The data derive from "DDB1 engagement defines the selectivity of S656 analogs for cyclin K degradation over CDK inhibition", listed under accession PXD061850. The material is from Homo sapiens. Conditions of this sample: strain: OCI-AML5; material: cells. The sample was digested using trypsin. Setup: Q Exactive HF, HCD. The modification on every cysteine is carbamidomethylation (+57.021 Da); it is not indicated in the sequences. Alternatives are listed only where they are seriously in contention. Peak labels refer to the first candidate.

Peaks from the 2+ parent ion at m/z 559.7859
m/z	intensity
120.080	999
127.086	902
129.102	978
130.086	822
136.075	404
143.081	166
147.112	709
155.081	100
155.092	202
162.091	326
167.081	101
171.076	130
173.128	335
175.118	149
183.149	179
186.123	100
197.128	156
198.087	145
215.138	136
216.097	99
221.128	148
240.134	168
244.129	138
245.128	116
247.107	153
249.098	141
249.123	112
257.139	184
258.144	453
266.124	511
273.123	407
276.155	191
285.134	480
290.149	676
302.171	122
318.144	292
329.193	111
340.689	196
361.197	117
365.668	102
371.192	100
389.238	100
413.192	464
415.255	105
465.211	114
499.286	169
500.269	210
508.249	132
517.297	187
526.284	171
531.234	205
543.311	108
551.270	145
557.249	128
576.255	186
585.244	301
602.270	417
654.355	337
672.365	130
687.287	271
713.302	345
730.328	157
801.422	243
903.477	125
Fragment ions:
147.112: y1
276.155: y2
389.238: y3
517.297: y4
654.355: y5
801.422: y6
155.081: b1
318.144: b2
465.211: b3
602.270: b4
730.328: b5
365.668: b5²⁺
129.102: y1-H2O
130.086: y1-NH3
258.144: y2-H2O
499.286: y4-H2O
500.269: y4-NH3
585.244: b4-NH3
713.302: b5-NH3
127.086: a1
290.149: a2
551.270: precursor-NH3²⁺
257.139: FH-CO internal
266.124: HQ internal
285.134: FH internal
371.192: QLE internal
413.192: FHQ internal
508.249: HQLE internal
576.255: YFHQ internal
120.080: Imm-F
136.075: Imm-Y
Rank 1: [+26.0157]-QYFHQLEK (90%)
Modifications: an acetaldehyde adduct on the N-terminus | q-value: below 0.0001 | Observed mass: 1117.557 Da | Order taken from the database: none